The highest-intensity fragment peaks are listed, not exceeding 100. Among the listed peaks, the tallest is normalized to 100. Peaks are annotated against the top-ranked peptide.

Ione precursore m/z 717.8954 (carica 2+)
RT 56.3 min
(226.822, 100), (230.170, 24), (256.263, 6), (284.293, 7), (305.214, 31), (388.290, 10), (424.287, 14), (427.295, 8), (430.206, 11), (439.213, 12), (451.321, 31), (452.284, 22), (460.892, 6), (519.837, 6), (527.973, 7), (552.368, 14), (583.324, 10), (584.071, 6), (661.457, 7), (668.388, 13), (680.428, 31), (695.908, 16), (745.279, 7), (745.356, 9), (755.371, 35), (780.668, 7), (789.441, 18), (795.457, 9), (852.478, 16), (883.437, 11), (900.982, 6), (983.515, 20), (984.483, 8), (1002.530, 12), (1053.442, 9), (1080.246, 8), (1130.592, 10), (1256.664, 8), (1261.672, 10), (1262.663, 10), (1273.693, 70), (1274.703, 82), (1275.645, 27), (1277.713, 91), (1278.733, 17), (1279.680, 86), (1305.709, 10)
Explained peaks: y1 451.321 | y2 552.368 | y4 680.428 | y5 795.457 | y6 852.478 | y7 983.515 | b1 452.284 | b2 583.324 | b4 755.371 | b6 883.437 | b7 984.483 | a1 424.287 | tag ion 305.214
Top candidate: [TMTpro]-FMGDGATK[TMTpro] (prob. 99%)
PTMs: a TMTpro tag on the N-terminus and a TMTpro tag on K8
Monoisotopic mass: 1433.7834 Da
Precursor error: -5.0 ppm
Share of listed intensity explained: 25%
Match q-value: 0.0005
Measured neutral mass: 1433.776 Da
Residues whose order the peaks leave open: G5-A6

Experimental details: The peptides result from digestion with trypsin. The mass spectrometer was Orbitrap Fusion Lumos.